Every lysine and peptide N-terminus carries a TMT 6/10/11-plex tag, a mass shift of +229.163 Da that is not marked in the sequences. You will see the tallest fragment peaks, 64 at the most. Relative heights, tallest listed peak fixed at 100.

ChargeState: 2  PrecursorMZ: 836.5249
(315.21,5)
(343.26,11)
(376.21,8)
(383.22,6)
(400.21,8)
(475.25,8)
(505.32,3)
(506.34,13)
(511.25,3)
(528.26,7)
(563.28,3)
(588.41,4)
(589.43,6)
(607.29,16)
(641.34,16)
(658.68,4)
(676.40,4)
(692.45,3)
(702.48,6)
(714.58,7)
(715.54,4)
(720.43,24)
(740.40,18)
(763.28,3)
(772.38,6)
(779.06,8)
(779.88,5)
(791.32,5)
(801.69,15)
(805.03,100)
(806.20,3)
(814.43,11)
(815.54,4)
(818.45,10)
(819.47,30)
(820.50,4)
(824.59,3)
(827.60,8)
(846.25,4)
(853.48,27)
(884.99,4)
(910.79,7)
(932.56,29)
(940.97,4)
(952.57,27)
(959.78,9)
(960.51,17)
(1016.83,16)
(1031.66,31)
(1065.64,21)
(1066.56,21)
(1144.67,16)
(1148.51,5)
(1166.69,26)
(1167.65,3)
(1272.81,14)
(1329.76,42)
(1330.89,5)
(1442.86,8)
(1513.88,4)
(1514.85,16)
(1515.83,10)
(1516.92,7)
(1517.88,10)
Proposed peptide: LYTLVLVLQPQR 99%
PTMs: only the fixed ones
Chemical formula: C76[13C]4H135N18[15N]O19
Precursor error: +4.0 ppm
Share of listed intensity explained: 55%
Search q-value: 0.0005
Protein match: Oxidized purine nucleoside triphosphate hydrolase (NUDT1, P36639)
Taxon: Homo sapiens
Neutral mass: 1671.035 Da
Residues whose order the peaks leave open: P10-R12
Fragment ions:
400.21 → y3
528.26 → y4
641.34 → y5
740.40 → y6
853.48 → y7
952.57 → y8
1065.64 → y9
1166.69 → y10
1329.76 → y11
343.26 → b1
506.34 → b2
607.29 → b3
720.43 → b4
819.47 → b5
932.56 → b6
1031.66 → b7
1144.67 → b8
1272.81 → b9
383.22 → y3-NH3
511.25 → y4-NH3
589.43 → b3-H2O
702.48 → b4-H2O
315.21 → a1
692.45 → a4
827.60 → precursor-H2O++
820.50 → b5 isotope
1167.65 → y10 isotope
1330.89 → y11 isotope

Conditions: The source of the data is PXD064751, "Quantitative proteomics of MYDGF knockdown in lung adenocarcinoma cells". The origin of the sample is Homo sapiens. enzyme=trypsin. How were the spectra acquired? On Orbitrap Fusion Lumos, using CID. The fragment scans are low resolution (about ±0.5 m/z).